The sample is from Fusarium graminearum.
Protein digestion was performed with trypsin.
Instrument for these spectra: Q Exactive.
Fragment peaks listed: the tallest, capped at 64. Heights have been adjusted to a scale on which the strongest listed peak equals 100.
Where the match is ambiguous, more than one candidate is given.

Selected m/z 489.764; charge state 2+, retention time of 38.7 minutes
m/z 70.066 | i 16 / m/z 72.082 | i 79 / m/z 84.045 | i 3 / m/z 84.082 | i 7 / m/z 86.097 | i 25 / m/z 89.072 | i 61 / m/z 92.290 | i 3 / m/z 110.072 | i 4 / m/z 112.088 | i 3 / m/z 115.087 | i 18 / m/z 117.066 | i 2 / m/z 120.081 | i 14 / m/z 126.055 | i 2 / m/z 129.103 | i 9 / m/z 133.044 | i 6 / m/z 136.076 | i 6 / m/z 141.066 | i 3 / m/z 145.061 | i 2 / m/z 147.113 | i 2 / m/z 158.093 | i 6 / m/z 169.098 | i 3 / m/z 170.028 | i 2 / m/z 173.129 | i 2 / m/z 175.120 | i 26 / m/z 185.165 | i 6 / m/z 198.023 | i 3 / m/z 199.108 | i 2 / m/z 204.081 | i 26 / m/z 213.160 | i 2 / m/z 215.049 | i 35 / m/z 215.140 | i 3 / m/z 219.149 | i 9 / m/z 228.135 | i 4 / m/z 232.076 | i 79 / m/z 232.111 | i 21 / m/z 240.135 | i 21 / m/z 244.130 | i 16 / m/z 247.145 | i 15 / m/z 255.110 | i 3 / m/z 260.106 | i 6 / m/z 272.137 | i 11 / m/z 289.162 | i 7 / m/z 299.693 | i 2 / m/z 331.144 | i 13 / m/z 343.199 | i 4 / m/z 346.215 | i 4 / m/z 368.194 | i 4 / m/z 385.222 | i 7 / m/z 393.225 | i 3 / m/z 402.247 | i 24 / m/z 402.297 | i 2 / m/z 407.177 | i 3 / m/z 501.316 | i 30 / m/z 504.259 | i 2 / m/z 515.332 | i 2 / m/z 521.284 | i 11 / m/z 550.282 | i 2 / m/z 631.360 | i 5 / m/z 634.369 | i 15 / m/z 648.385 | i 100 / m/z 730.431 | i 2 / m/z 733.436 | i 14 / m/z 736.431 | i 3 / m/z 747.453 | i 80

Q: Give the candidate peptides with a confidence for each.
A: AC[Carbamidomethyl]VFVLNR
Confidence: almost certain
Alternative assignments: none

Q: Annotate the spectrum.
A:
mz,ion
175.120,y1
289.162,y2
402.247,y3
501.316,y4
648.385,y5
747.453,y6
232.076,b2
331.144,b3
158.093,y1-NH3
272.137,y2-NH3
385.222,y3-NH3
631.360,y5-NH3
730.431,y6-NH3
204.081,a2
185.165,internal VL-CO
213.160,internal VL
219.149,internal VF-CO
228.135,internal LN
232.111,internal C[Carbamidomethyl]V-CO
247.145,internal VF
260.106,internal C[Carbamidomethyl]V
346.215,internal VFV
407.177,internal C[Carbamidomethyl]VF
72.082,Imm-V
86.097,Imm-L/I
112.088,Imm-R-NH3
120.081,Imm-F
133.044,Imm-C(cam)

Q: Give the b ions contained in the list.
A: b2 and b3.

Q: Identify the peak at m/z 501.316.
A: It is y4 at m/z 501.316: the last 4 residues (VLNR), charge 1+.

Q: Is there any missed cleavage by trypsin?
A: None present.

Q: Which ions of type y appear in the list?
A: y1, y2, y3, y4, y5 and y6.